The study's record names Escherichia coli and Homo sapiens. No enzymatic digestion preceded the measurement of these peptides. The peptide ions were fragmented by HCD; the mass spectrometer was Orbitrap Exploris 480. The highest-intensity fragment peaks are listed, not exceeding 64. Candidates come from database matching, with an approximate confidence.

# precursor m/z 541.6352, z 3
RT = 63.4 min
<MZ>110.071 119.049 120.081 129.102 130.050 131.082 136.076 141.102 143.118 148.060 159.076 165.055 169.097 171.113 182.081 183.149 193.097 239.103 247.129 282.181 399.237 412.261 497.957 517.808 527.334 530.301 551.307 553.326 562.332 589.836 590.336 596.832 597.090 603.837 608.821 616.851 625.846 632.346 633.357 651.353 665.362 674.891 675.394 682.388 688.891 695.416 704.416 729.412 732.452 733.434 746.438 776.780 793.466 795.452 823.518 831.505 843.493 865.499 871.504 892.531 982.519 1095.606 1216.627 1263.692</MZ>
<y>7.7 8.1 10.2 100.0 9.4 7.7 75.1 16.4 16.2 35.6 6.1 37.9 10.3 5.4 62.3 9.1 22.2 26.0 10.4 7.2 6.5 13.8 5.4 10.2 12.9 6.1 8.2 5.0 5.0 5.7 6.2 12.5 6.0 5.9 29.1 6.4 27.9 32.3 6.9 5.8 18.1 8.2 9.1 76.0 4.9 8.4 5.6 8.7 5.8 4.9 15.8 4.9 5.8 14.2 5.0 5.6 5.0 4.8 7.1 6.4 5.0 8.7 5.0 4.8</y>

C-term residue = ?
E (glutamate).

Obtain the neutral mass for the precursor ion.
It comes to 1621.884 Da, via (m/z − 1.00728) × 3.

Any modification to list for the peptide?
Modifications to report: none.

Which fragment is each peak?
mz,ion
148.060,y1 +E
247.129,y2 +V
169.097,b2 +AP
282.181,b3 +L
530.301,b10++
603.837,b11++ +F
1263.692,b12 +G
632.346,b12++
688.891,b13++ +I
130.050,y1-H2O
729.412,b14-H2O++
141.102,a2
110.071,H immonium
120.081,F immonium

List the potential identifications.
APLAKVIHDNFGIVE
Certainty: secure

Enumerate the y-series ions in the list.
y1 and y2.

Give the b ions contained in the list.
b2, b3, b10, b11, b12 and b13.

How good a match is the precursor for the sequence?
The deviation from the calculated m/z of 541.6349 is +0.6 ppm.

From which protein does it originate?
Glyceraldehyde-3-phosphate dehydrogenase (GAPDH, P04406, Homo sapiens), residues 158 to 172.